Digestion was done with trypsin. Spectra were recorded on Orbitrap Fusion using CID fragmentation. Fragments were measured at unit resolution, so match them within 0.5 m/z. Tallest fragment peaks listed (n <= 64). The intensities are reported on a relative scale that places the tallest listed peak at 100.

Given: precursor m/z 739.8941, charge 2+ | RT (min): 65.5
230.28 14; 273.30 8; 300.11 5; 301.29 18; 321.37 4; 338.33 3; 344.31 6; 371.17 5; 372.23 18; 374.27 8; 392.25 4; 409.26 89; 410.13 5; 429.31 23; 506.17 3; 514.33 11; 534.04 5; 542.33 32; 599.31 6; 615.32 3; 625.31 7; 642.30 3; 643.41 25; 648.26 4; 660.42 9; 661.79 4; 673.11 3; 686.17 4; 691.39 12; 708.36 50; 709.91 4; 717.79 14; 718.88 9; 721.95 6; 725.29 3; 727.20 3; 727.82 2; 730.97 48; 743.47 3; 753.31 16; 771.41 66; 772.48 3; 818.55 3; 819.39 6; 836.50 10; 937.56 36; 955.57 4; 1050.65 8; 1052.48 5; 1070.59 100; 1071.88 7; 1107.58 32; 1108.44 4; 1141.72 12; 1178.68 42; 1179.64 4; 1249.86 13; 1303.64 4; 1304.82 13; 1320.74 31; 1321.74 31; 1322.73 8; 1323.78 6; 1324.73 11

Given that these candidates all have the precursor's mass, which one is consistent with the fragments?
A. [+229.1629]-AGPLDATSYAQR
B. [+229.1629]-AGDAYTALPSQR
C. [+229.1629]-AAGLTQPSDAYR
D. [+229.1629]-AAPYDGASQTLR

C: [+229.1629]-AAGLTQPSDAYR. Matched b and y fragment ions: 5 for A, 4 for B, 18 for C and 7 for D.

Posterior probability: 99%
Assigned peaks: 338.33: y2, 409.26: y3, 708.36: y6, 836.50: y7, 937.56: y8, 1050.65: y9, 1107.58: y10, 1178.68: y11, 301.29: b1, 372.23: b2, 429.31: b3, 542.33: b4, 643.41: b5, 771.41: b6, 955.57: b8, 1070.59: b9, 1141.72: b10, 1304.82: b11, 392.25: y3-NH3, 506.17: y4-H2O, 691.39: y6-NH3, 818.55: y7-H2O, 819.39: y7-NH3, 625.31: b5-H2O, 753.31: b6-H2O, 1052.48: b9-H2O, 273.30: a1, 344.31: a2, 514.33: a4, 615.32: a5, 743.47: a6, 730.97: precursor-H2O++, 410.13: y3 isotope, 772.48: b6 isotope, 1108.44: y10 isotope, 1179.64: y11 isotope